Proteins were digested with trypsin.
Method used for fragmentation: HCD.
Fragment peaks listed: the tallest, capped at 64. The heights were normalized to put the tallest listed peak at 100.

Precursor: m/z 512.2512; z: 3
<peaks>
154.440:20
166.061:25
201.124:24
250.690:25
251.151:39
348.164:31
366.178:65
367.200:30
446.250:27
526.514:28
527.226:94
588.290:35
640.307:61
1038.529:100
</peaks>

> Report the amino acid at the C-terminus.
That is lysine (K).

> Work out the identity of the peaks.
y3 +GYK 367.200
y4 +C(+57.02) 527.226
y5 +I 640.307
y9 1038.529
y10++ +H 588.290
b6++ 348.164
internal TV 201.124
internal IH 251.151
internal DIH 366.178

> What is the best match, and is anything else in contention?
MDIHPTTVIC(+57.02)GYK
Reliability: very strong

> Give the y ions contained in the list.
y3, y4, y5, y9 and y10.

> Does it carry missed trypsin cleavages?
There are none.